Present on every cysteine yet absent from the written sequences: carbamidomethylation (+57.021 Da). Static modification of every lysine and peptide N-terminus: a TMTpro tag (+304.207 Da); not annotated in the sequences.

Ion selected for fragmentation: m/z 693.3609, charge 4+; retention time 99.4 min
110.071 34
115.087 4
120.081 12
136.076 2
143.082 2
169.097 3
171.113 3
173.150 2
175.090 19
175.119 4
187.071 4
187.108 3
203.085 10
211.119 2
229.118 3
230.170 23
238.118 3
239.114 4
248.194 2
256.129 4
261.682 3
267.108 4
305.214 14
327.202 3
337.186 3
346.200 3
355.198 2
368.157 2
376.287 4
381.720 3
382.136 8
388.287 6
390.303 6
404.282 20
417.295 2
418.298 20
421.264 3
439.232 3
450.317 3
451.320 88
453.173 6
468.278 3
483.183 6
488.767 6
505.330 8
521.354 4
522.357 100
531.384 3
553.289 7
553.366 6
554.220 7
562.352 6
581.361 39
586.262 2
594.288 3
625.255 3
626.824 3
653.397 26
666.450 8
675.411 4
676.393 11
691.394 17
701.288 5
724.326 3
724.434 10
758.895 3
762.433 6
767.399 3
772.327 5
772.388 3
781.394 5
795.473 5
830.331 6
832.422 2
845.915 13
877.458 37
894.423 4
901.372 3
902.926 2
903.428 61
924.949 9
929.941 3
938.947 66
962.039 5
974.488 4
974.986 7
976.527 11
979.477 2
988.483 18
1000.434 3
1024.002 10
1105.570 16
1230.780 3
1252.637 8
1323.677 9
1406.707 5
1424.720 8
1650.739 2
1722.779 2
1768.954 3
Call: VTGEADVEFATHEDAVAAMAK
Chance of being right: 99%
Other candidates: nothing close
Modified residues: only the fixed ones
Elemental formula: C108[13C]14H194N26[15N]4O40S
Theoretical neutral mass: 2769.4140 Da
Precursor error: +0.2 ppm
Intensity explained: 72%
Backbone bonds with an ion: 20 of 20
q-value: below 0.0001
Species: Homo sapiens
Precursor neutral mass: 2769.414 Da
Fragment annotation: 110.071 [immonium H], 115.087 [internal-AA-CO], 120.081 [immonium F], 143.082 [internal-AA], 171.113 [internal-AV], 175.090 [internal-AM-CO], 187.071 [internal-GE], 203.085 [internal-AM], 211.119 [internal-TH-CO], 229.118 [internal-VE], 239.114 [internal-TH], 261.682 [y2^2+], 267.108 [internal-HE], 305.214 [intact tag], 327.202 [y3^2+], 368.157 [internal-THE], 376.287 [a1], 382.136 [internal-HED], 404.282 [b1], 451.320 [y1], 453.173 [internal-HEDA], 483.183 [internal-THED], 505.330 [b2], 522.357 [y2], 562.352 [b3], 653.397 [y3], 691.394 [b4], 724.434 [y4], 762.433 [b5], 772.388 [b12-H2O^2+], 781.394 [b12^2+], 795.473 [y5], 845.915 [b13^2+], 877.458 [b6], 894.423 [b14-H2O^2+], 903.428 [b14^2+], 929.941 [b15-H2O^2+], 938.947 [b15^2+], 976.527 [b7], 979.477 [b16-H2O^2+], 988.483 [b16^2+], 1024.002 [b17^2+], 1105.570 [b8], 1252.637 [b9], 1323.677 [b10], 1406.707 [b11-H2O], 1424.720 [b11]

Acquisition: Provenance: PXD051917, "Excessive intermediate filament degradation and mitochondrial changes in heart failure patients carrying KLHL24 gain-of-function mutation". Material from Homo sapiens was analysed. The digestion used trypsin. MS instrument: Orbitrap Exploris 480 | fragmentation: HCD.